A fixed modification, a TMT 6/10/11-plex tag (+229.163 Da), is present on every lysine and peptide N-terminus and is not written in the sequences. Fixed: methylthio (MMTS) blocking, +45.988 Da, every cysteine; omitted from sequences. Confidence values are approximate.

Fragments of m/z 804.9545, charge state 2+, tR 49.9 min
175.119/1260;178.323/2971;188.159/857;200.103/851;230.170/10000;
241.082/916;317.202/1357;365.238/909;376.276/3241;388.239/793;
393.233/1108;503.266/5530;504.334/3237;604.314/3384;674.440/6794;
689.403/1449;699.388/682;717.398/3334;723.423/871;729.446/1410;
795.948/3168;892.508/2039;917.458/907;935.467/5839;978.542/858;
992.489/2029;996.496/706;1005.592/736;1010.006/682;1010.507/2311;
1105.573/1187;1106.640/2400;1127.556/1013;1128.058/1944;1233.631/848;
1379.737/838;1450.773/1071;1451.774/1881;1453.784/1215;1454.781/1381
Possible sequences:
  SADTLW[Dioxidation]GIQK (confidence 90%)
Modifications: dioxidation on W6 | Calculated mass: 1607.8925 Da | Error: +1.2 ppm | Share of listed intensity explained: 70% | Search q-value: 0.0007 | Neutral mass: 1607.894 Da
Fragment assignments:
mz,ion
230.170,intact tag
317.202,b1
376.276,y1
388.239,b2
503.266,b3
504.334,y2
604.314,b4
674.440,y4
689.403,a5
699.388,b5-H2O
717.398,b5
795.948,parent-H2O++
892.508,y5
917.458,b6-H2O
935.467,b6
992.489,b7
1005.592,y6
1105.573,b8
1106.640,y7
1233.631,b9

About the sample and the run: Sample species: Mus musculus. Conditions of this sample: strain: C57BL/6J; material: quadriceps muscle; extract: TiO2 phosphopeptide enrichment (acetyl-lysine flow-through); sex: female; mixed groups: young, aged, aged + Corylin, pooled reference. Digestion of the proteins employed trypsin. For these measurements the instrument was Orbitrap Fusion Lumos.